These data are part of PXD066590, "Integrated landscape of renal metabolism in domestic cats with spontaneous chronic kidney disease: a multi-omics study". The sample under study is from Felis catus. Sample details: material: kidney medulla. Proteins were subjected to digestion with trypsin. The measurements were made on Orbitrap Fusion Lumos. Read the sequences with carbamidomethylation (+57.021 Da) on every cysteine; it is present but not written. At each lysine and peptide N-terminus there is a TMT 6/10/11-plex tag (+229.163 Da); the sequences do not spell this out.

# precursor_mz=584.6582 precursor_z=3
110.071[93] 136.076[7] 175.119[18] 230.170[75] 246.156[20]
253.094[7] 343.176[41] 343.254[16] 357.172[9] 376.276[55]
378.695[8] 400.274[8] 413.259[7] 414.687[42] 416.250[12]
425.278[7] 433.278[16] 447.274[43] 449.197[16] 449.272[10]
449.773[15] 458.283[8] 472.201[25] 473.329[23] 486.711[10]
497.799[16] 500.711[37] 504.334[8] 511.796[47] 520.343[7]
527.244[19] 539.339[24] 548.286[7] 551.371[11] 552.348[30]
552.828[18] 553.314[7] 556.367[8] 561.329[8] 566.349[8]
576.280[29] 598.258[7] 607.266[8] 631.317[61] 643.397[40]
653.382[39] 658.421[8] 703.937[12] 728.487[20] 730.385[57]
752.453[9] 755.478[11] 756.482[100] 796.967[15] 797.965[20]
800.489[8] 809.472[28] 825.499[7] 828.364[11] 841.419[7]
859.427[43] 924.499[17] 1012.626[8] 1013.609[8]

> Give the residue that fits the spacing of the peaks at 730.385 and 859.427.
Gap 129.042: glutamate (E), residue mass 129.043.

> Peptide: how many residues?
16 residues long.

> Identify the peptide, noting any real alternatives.
LVGSGLHEVGAAGEAR (confidence 0.99)

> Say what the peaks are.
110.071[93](H immonium) 136.076[7](?) 175.119[18](y1) 230.170[75](tag ion) 246.156[20](y2)
253.094[7](?) 343.176[41](?) 343.254[16](b1) 357.172[9](?) 376.276[55](?)
378.695[8](?) 400.274[8](?) 413.259[7](?) 414.687[42](?) 416.250[12](?)
425.278[7](?) 433.278[16](?) 447.274[43](b7++) 449.197[16](?) 449.272[10](?)
449.773[15](?) 458.283[8](?) 472.201[25](?) 473.329[23](?) 486.711[10](?)
497.799[16](?) 500.711[37](?) 504.334[8](?) 511.796[47](b8++) 520.343[7](?)
527.244[19](?) 539.339[24](?) 548.286[7](?) 551.371[11](?) 552.348[30](?)
552.828[18](?) 553.314[7](?) 556.367[8](?) 561.329[8](b9++) 566.349[8](?)
576.280[29](?) 598.258[7](?) 607.266[8](?) 631.317[61](y7) 643.397[40](b5)
653.382[39](?) 658.421[8](?) 703.937[12](?) 728.487[20](a6) 730.385[57](y8)
752.453[9](?) 755.478[11](?) 756.482[100](b6) 796.967[15](?) 797.965[20](?)
800.489[8](?) 809.472[28](?) 825.499[7](?) 828.364[11](?) 841.419[7](y9-H2O)
859.427[43](y9) 924.499[17](?) 1012.626[8](?) 1013.609[8](?)

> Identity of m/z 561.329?
It is b9++ at m/z 561.329: the first 9 residues (LVGSGLHEV), charge 2+.

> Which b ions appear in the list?
b1, b5, b6, b7, b8 and b9.